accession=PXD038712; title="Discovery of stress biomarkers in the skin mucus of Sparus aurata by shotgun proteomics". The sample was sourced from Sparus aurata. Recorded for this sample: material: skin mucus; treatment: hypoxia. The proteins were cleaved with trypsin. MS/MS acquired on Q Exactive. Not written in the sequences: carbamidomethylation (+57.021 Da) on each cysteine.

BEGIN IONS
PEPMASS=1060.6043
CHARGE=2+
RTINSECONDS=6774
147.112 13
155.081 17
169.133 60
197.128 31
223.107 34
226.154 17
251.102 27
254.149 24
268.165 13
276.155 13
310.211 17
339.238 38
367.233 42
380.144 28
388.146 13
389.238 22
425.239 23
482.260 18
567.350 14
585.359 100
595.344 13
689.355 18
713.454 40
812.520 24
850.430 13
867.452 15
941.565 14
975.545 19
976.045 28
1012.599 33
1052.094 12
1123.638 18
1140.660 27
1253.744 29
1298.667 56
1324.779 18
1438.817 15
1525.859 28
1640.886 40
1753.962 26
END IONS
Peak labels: y1 +K = 147.112 | y2 +E = 276.155 | y3 +L = 389.238 | y5 +PV = 585.359 | y6 +K = 713.454 | y7 +V = 812.520 | y8 +E = 941.565 | y9 +A = 1012.599 | y10 +Q = 1140.660 | y11 +L = 1253.744 | y12 +A = 1324.779 | y13 +N = 1438.817 | y14 +S = 1525.859 | y15 +D = 1640.886 | y16 +L = 1753.962 | y18^2 +PV = 975.545 | b3 +IGP = 268.165 | b4 +V = 367.233 | b6 +LD = 595.344 | b9 +SNA = 867.452 | y5-H2O = 567.350 | y10-NH3 = 1123.638 | b9-NH3 = 850.430 | a4 = 339.238 | parent-NH3^2 = 1052.094 | internal-GP = 155.081 | internal-PV-CO = 169.133 | internal-PV = 197.128 | internal-KP = 226.154 | internal-GPV = 254.149 | internal-PVL = 310.211 | internal-DSNA = 388.146 | internal-PVLD = 425.239 | y18^2 isotope = 976.045
Possible identities:
1. IGPVLDSNALQAEVKPVLEK (0.99)
Mods: none | Mass error: +2.4 ppm | Bond coverage: 17 of 19 | Species: Sparus aurata | Observed mass: 2119.194 Da